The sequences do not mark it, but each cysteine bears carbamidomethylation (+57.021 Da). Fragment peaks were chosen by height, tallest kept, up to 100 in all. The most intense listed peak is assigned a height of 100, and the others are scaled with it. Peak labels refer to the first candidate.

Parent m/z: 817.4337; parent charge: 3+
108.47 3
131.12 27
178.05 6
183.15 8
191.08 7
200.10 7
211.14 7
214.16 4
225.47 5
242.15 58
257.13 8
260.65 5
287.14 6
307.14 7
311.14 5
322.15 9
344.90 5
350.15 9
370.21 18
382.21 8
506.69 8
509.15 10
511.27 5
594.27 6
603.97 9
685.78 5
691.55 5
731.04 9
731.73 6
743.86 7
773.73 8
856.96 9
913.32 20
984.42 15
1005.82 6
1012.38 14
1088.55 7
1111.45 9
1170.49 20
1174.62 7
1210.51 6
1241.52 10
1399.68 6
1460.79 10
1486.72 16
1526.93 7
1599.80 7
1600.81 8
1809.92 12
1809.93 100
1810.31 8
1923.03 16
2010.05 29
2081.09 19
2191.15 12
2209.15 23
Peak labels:
1399.68 → y11
1486.72 → y12 +S
743.86 → y12^2
1599.80 → y13 +L
856.96 → y14^2 +L
1809.93 → y15 +P
1923.03 → y16 +L
2010.05 → y17 +S
2081.09 → y18 +A
2209.15 → y19 +Q
242.15 → b2 +LQ
370.21 → b3 +Q
2191.15 → y19-H2O
214.16 → a2
183.15 → internal-LP-CO
200.10 → internal-QA
211.14 → internal-LP
257.13 → internal-QQ
287.14 → internal-QAS
322.15 → internal-YW-CO
350.15 → internal-YW
1600.81 → y13 M+1
Top hit: LQQASLPLLSNTNCKKYWGTK
Confidence in the match: 90%
Modifications: only the fixed ones
Theoretical neutral mass: 2449.2788 Da
Bonds covered: 9 of 20
Neutral mass: 2449.279 Da

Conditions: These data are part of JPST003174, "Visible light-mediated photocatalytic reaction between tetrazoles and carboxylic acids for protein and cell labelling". The proteins were cleaved with trypsin. Fragmented using HCD.